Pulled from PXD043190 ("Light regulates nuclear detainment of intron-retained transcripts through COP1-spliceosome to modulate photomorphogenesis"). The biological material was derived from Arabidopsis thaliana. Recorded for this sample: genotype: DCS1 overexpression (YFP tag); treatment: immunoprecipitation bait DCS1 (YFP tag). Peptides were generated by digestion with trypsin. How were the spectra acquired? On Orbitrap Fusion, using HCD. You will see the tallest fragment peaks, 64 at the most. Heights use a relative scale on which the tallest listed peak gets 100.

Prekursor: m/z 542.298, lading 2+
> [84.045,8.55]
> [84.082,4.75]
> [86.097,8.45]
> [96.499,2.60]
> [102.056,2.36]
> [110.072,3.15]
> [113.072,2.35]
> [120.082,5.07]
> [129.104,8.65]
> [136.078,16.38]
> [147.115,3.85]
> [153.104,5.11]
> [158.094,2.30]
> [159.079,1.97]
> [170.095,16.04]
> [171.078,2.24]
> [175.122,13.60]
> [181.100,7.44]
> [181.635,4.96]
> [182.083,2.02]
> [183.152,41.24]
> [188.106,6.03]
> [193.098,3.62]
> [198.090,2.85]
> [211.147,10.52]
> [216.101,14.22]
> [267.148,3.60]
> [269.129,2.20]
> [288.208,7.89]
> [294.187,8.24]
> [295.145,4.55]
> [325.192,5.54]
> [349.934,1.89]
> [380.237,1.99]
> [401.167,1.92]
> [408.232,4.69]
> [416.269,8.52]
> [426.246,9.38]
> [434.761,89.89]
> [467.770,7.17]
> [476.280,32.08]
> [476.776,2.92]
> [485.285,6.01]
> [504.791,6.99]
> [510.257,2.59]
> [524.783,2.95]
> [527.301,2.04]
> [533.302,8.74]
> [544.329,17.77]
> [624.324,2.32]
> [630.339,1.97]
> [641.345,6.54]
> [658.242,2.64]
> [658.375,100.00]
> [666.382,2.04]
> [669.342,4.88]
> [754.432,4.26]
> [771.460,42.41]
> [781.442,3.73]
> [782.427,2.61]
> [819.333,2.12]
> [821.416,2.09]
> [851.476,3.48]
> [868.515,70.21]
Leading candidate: GGTPINQQLR
Confidence: confident, 99%
Mods: none | Molecular formula: C45H78N16O15 | Intensity explained: 78% | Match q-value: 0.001 | Measured neutral mass: 1082.581 Da | Termini: one end was not made by the enzyme | Stretches of unproven order: none
Ions assigned:
> [84.045,8.55] "Imm-Q-NH3"
> [84.082,4.75] "?"
> [86.097,8.45] "Imm-L/I"
> [96.499,2.60] "?"
> [102.056,2.36] "?"
> [110.072,3.15] "?"
> [113.072,2.35] "?"
> [120.082,5.07] "?"
> [129.104,8.65] "?"
> [136.078,16.38] "?"
> [147.115,3.85] "?"
> [153.104,5.11] "?"
> [158.094,2.30] "y(1)-NH3"
> [159.079,1.97] "internal GT"
> [170.095,16.04] "?"
> [171.078,2.24] "?"
> [175.122,13.60] "y(1)"
> [181.100,7.44] "?"
> [181.635,4.96] "?"
> [182.083,2.02] "?"
> [183.152,41.24] "internal PI-CO"
> [188.106,6.03] "a(3)"
> [193.098,3.62] "?"
> [198.090,2.85] "b(3)-H2O"
> [211.147,10.52] "internal PI"
> [216.101,14.22] "b(3)"
> [267.148,3.60] "?"
> [269.129,2.20] "?"
> [288.208,7.89] "y(2)"
> [294.187,8.24] "?"
> [295.145,4.55] "b(4)-H2O"
> [325.192,5.54] "internal PIN"
> [349.934,1.89] "?"
> [380.237,1.99] "?"
> [401.167,1.92] "?"
> [408.232,4.69] "b(5)-H2O"
> [416.269,8.52] "y(3)"
> [426.246,9.38] "y(7)-NH3^2"
> [434.761,89.89] "y(7)^2"
> [467.770,7.17] "?"
> [476.280,32.08] "y(8)-H2O^2"
> [476.776,2.92] "y(8)-NH3^2"
> [485.285,6.01] "y(8)^2"
> [504.791,6.99] "y(9)-H2O^2"
> [510.257,2.59] "?"
> [524.783,2.95] "?"
> [527.301,2.04] "y(4)-NH3"
> [533.302,8.74] "precursor-H2O^2"
> [544.329,17.77] "y(4)"
> [624.324,2.32] "?"
> [630.339,1.97] "?"
> [641.345,6.54] "y(5)-NH3"
> [658.242,2.64] "?"
> [658.375,100.00] "y(5)"
> [666.382,2.04] "?"
> [669.342,4.88] "?"
> [754.432,4.26] "y(6)-NH3"
> [771.460,42.41] "y(6)"
> [781.442,3.73] "?"
> [782.427,2.61] "?"
> [819.333,2.12] "?"
> [821.416,2.09] "?"
> [851.476,3.48] "?"
> [868.515,70.21] "y(7)"